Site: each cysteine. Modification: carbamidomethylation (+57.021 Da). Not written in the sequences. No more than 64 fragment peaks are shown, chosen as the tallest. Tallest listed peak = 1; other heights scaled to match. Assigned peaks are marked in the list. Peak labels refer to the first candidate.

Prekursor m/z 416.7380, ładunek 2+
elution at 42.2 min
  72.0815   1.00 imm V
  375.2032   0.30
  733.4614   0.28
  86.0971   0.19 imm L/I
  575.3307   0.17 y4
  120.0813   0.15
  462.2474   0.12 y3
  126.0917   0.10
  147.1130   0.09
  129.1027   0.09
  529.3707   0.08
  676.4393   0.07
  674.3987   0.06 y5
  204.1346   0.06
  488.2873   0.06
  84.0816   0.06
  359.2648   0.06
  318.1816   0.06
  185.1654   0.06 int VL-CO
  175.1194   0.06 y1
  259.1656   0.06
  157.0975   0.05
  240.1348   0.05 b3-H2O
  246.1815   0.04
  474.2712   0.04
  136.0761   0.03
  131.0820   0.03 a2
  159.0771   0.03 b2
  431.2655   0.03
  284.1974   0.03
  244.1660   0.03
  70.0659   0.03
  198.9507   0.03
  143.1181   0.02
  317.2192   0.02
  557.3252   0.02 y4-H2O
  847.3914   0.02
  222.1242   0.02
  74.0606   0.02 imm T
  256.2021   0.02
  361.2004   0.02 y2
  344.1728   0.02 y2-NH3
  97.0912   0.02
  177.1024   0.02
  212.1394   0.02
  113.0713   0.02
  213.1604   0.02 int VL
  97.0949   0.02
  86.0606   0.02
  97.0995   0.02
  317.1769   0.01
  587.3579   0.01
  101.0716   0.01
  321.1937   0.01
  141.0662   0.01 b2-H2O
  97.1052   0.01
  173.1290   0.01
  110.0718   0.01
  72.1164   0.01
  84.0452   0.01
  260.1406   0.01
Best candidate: GTVLTWR (confidence 99%)
Formula: C38H61N11O10; Theoretical neutral mass: 831.4603 Da; Explained intensity: 46%; Cleavages seen: 5 of 6; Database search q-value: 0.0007
Looks chimeric with: VGGIFIVK/2 at m/z 416.77, with y1 147.11, b2 157.10, y2 246.18, y3 359.26, b5 474.27, b6 587.36, y6 676.44, y7 733.46

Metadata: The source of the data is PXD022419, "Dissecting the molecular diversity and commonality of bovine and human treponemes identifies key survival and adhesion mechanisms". Recorded for this sample: organism: Treponema phagedenis; material: cell pellet. The digesting enzyme was trypsin. Instrument: Q Exactive.